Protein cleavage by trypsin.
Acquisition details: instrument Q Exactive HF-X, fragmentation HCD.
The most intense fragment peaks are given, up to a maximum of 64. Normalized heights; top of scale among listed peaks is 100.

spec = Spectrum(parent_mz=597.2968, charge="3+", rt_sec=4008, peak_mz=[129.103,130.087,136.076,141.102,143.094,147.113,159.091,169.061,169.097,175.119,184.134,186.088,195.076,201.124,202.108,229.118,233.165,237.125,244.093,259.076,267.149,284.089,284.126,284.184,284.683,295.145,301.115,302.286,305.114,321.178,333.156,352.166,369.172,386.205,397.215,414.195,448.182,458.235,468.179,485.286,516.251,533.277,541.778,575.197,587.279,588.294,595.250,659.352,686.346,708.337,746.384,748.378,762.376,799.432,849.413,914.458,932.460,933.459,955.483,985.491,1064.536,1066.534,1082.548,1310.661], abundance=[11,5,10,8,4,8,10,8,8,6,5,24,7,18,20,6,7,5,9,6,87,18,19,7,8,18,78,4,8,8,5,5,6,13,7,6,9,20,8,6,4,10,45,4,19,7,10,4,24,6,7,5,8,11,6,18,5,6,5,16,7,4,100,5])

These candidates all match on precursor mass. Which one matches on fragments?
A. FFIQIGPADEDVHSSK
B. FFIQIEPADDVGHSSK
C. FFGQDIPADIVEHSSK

C fits best.

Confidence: 99%
Interpreted peaks: y1 = 147.113; y3 = 321.178; y4 = 458.235; y5 = 587.279; y6 = 686.346; y7 = 799.432; y8 = 914.458; y9 = 985.491; y10 = 1082.548; y10(2+) = 541.778; y12 = 1310.661; y14(2+) = 748.378; b2 = 295.145; b3 = 352.166; b5 = 595.250; b6 = 708.337; y1-H2O = 129.103; y1-NH3 = 130.087; y10-H2O = 1064.536; a2 = 267.149; internal-PA-CO = 141.102; internal-PA = 169.097; internal-GQ = 186.088; internal-DI-CO = 201.124; internal-DI = 229.118; internal-QD = 244.093; internal-PAD = 284.126; internal-GQD = 301.115; internal-FGQ = 333.156; internal-FGQD = 448.182